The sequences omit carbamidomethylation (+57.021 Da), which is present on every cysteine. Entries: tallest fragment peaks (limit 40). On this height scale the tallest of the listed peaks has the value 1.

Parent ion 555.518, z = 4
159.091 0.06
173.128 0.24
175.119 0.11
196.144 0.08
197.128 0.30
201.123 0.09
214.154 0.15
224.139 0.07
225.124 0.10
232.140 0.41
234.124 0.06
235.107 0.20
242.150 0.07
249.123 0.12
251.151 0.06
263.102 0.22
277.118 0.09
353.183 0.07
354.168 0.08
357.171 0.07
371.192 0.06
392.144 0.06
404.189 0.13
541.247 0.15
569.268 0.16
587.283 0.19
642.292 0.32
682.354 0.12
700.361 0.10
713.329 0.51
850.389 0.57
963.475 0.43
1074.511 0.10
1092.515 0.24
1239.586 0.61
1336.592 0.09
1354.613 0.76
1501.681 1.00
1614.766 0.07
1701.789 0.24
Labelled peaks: internal SL-CO at 173.128, y1 at 175.119, internal SL at 201.123, a2 at 214.154, b2-H2O at 224.139, b2-NH3 at 225.124, y2 at 232.140, internal FS at 235.107, b2 at 242.150, internal EF-CO at 249.123, internal LH at 251.151, internal FD at 263.102, internal EF at 277.118, b3-H2O at 353.183, b3-NH3 at 354.168, y7^2 at 357.171, b3 at 371.192, internal DFE at 392.144, y4 at 404.189, y5 at 541.247, b5-H2O at 587.283, y6 at 642.292, b6-H2O at 700.361, y7 at 713.329, y8 at 850.389, y9 at 963.475, y10-H2O at 1074.511, y10 at 1092.515, y11 at 1239.586, y12-H2O at 1336.592, y12 at 1354.613, y13 at 1501.681, y14 at 1614.766, y15 at 1701.789
Sequence: QLEFSLFDFELHATHGDGR
Match probability: 0.99
Alternative assignments: none
PTMs: none
Formula: C100H143N27O31
Theoretical neutral mass: 2218.0443 Da
Intensity explained: 91%
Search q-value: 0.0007
Precursor neutral mass: 2218.043 Da

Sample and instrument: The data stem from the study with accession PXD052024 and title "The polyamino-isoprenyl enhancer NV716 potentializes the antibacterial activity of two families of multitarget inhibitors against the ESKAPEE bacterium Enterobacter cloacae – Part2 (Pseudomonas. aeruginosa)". This sample is of Pseudomonas aeruginosa BWHPSA046 origin. Sample details: strain: PAO1; material: total cell lysate; extract: streptavidin enrichment of desthiobiotin-clicked proteins. Protease for the digest: trypsin. The mass spectrometer was Q Exactive Plus. Processing: isotope clusters collapsed and converted to charge 1; other peaks left as measured.